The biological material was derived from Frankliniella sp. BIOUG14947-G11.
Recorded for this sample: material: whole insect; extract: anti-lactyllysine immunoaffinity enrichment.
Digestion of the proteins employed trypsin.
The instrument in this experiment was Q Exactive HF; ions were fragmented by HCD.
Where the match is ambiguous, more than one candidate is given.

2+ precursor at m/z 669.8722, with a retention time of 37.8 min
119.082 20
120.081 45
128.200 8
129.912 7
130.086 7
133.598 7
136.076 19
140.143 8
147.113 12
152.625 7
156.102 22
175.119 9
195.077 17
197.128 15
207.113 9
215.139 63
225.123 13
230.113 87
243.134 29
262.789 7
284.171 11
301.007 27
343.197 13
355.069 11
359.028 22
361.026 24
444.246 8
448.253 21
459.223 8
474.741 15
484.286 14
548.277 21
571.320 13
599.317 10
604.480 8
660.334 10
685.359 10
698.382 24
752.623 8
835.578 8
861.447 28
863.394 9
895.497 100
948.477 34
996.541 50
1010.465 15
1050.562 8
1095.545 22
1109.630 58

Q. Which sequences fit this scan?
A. TQITPINPEVAR
Posterior probability: 99%
Not ruled out: -

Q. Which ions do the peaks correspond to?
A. [(175.119, "y1+"), (230.113, "b2+"), (343.197, "b3+"), (444.246, "b4+"), (448.253, "y8++"), (571.320, "y5+"), (685.359, "y6+"), (895.497, "y8+"), (996.541, "y9+"), (1109.630, "y10+")]

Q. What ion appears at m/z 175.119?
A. At m/z 175.119 the ion is y1+, which denotes the last residue (R), charge 1+.

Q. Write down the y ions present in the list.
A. y1, y5, y6, y8, y9 and y10.